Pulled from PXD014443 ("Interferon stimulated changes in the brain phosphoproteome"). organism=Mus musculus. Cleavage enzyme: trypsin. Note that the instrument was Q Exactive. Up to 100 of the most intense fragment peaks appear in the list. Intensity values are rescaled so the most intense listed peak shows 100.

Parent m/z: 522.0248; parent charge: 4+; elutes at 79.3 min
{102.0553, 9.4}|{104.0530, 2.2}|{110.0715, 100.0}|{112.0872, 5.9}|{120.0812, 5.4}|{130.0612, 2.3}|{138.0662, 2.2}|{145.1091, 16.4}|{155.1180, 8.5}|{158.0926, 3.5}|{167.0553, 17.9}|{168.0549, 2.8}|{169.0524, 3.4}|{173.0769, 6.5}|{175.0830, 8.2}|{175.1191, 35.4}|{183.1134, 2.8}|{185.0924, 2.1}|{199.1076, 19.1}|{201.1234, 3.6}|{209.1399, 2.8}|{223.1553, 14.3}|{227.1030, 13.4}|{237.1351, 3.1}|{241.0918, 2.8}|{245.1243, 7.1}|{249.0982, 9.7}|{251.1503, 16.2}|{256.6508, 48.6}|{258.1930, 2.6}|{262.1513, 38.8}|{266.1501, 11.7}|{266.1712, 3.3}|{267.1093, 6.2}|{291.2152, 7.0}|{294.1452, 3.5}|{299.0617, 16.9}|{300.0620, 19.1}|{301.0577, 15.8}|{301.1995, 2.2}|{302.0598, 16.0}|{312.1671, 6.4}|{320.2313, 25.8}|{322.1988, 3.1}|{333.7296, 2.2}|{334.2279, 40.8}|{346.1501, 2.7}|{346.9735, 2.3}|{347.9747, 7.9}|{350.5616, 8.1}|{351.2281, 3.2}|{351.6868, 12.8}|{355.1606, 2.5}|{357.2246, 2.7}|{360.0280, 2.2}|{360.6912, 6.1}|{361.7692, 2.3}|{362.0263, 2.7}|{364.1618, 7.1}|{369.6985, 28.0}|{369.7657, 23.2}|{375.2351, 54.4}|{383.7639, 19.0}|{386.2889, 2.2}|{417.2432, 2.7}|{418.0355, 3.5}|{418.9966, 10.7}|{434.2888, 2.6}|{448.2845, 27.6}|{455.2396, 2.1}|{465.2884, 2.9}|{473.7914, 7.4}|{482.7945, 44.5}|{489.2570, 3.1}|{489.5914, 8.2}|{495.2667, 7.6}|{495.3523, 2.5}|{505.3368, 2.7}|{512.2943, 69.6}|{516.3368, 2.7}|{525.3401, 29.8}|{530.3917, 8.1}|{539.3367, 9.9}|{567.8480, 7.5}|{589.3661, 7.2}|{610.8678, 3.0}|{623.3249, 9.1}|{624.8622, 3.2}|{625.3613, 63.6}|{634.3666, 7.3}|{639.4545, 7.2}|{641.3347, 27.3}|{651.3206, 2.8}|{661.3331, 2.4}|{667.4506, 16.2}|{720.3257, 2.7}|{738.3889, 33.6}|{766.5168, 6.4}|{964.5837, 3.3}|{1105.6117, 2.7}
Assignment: [iTRAQ4plex]-LK[iTRAQ4plex]HVES[Phospho]IGDPEHISR (secure)
Precursor mass error: +2.0 ppm
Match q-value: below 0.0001
Species: Mus musculus
Measured neutral mass: 2084.070 Da
Order not fixed by the main ion series: S6-D9
What each peak is: 102.0553 Imm-E, 110.0715 Imm-H, 112.0872 Imm-R-NH3, 145.1091 whole tag, 158.0926 y1-NH3, 175.1191 y1, 183.1134 internal IS-H2O, 199.1076 internal PE-CO, 201.1234 internal IS, 209.1399 internal HV-CO, 223.1553 b3+++, 227.1030 internal PE, 237.1351 internal HV, 245.1243 y2-NH3, 249.0982 internal EH-H2O, 251.1503 internal HI, 256.6508 y4++, 258.1930 b1, 262.1513 y2, 267.1093 internal EH, 312.1671 y5-H2O++, 334.2279 b3++, 346.1501 internal PEH-H2O, 357.2246 y3-H2O, 360.6912 y6-H2O++, 364.1618 internal PEH, 369.6985 y6++, 375.2351 y3, 383.7639 b4++, 448.2845 b5++, 482.7945 b6-H3PO4++, 495.2667 y4-NH3, 512.2943 y4, 530.3917 b2, 539.3367 b7-H3PO4++, 567.8480 b8-H3PO4++, 623.3249 y5-H2O, 625.3613 b9-H3PO4++, 639.4545 a3, 641.3347 y5, 667.4506 b3, 738.3889 y6, 766.5168 b4, 964.5837 b6-H3PO4